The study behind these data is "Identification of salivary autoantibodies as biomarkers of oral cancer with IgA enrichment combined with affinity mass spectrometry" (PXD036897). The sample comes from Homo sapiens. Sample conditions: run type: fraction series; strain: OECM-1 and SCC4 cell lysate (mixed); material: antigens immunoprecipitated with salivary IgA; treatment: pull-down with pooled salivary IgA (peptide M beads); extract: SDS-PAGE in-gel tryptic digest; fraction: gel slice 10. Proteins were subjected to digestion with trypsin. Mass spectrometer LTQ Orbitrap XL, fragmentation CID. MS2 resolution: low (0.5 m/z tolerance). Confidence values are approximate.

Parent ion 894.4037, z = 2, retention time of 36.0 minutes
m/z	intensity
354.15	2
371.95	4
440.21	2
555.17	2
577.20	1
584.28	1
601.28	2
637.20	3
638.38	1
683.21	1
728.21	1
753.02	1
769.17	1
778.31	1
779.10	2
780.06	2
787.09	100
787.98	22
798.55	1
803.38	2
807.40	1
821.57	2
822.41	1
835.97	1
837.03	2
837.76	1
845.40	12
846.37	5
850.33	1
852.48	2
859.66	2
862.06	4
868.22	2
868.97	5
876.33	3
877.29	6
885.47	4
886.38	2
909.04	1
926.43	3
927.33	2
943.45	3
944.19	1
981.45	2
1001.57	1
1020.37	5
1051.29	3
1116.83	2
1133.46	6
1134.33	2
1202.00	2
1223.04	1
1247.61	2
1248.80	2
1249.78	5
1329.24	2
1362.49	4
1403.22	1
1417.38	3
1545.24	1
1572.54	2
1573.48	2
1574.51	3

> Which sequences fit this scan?
SQPNLDNC(+71.04)PFNDQPK, probability 0.90

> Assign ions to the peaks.
637.20,b6-H2O
787.09,y13²⁺
845.40,y7
846.37,y7 isotope
885.47,parent-H2O²⁺
926.43,b8-NH3
927.33,b8-NH3 isotope
943.45,b8
1133.46,y9
1134.33,y9 isotope
1572.54,y13
1573.48,y13 isotope